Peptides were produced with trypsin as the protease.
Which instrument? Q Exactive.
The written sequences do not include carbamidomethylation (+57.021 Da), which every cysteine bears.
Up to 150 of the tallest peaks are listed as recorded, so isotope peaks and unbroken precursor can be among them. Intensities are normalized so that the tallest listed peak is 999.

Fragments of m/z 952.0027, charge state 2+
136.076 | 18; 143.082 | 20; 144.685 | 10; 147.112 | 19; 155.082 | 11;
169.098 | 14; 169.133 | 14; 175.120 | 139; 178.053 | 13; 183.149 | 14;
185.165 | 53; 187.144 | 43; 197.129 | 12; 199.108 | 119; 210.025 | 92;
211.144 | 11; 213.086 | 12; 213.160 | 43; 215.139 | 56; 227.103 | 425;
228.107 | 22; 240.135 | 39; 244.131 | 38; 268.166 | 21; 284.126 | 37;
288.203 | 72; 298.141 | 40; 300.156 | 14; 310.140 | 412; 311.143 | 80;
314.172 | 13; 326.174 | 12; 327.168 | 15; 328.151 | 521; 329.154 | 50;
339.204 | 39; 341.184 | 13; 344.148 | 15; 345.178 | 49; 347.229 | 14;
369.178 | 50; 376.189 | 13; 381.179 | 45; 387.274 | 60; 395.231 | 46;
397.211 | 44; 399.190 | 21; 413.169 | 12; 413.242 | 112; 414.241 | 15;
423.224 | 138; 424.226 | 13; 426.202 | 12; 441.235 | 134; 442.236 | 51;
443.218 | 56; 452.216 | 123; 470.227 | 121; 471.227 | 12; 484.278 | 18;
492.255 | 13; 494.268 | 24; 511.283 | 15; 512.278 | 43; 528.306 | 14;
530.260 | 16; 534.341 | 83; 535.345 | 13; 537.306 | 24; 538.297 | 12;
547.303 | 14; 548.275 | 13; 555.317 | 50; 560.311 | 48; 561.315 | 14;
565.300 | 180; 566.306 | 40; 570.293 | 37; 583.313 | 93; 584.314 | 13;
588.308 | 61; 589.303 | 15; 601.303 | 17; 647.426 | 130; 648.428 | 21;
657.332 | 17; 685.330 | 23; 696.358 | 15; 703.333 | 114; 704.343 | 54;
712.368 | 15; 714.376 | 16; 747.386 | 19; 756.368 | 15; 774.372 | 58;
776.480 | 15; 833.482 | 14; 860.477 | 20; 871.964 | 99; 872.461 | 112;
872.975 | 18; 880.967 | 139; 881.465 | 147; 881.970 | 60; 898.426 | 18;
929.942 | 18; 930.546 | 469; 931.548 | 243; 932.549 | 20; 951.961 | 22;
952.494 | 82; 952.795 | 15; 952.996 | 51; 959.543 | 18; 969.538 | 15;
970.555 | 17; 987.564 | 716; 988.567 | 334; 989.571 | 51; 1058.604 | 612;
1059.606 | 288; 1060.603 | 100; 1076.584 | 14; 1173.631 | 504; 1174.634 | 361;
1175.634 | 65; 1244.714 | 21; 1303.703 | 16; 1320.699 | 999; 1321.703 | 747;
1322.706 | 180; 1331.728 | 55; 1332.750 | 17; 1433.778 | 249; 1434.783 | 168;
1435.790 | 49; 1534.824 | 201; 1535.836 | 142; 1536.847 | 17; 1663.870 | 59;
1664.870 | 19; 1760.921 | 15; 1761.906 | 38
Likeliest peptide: AAPETIFDAGPGELFVLR
Probability correct: 99%
Other candidates: -
Modifications: none
Matched intensity: 85%
Cleavages seen: 15 of 17
Observed mass: 1901.991 Da
Order not shown by the fragments: G12-E13
Fragment assignments: 1320.699 -> y12 | 1321.703 -> y12+i | 987.564 -> y9 | 1058.604 -> y10 | 328.151 -> int PET | 1173.631 -> y11 | 930.546 -> y8 | 227.103 -> int PE | 310.140 -> int PET-18 | 1174.634 -> y11+i | 988.567 -> y9+i | 1059.606 -> y10+i | 1433.778 -> y13 | 931.548 -> y8+i | 1534.824 -> y14 | 565.300 -> b6-18 | 1322.706 -> y12+2i | 1434.783 -> y13+i | 881.465 -> y16^2+i | 1535.836 -> y14+i | 880.967 -> y16^2 | 175.120 -> y1 | 441.235 -> int PETI | 647.426 -> y5 | 452.216 -> b5-18 | 470.227 -> b5 | 199.108 -> int PE-28 | 703.333 -> int PETIFD | 872.461 -> y16-18^2+i | 1060.603 -> y10+2i | 871.964 -> y16-18^2 | 583.313 -> b6 | 534.341 -> y4 | 311.143 -> int PET-18+i | 288.203 -> y2 | 1175.634 -> y11+2i | 588.308 -> int PETIF | 881.970 -> y16^2+2i | 387.274 -> y3 | 1663.870 -> y15 | 215.139 -> int TI | 185.165 -> int VL-28 | 989.571 -> y9+2i | 442.236 -> int PETI+i | 329.154 -> int PET+i | 369.178 -> b4 | 555.317 -> a6 | 1435.790 -> y13+2i | 397.211 -> int PGEL | 187.144 -> int TI-28 | 213.160 -> int VL | 566.306 -> b6-18+i | 298.141 -> int APE | 240.135 -> b3 | 284.126 -> int PGE | 228.107 -> int PE+i | 648.428 -> y5+i | 399.190 -> int APET | 932.549 -> y8+2i | 143.082 -> b2 | 1664.870 -> y15+i | 898.426 -> b9-18 | 1536.847 -> y14+2i | 1760.921 -> y16 | 712.368 -> b7-18 | 169.098 -> int AP | 833.482 -> y7 | 300.156 -> int GEL | 535.345 -> y4+i | 376.189 -> int IFD | 341.184 -> a4 | 584.314 -> b6+i | 471.227 -> b5+i | 197.129 -> int TI-18 | 155.082 -> int GP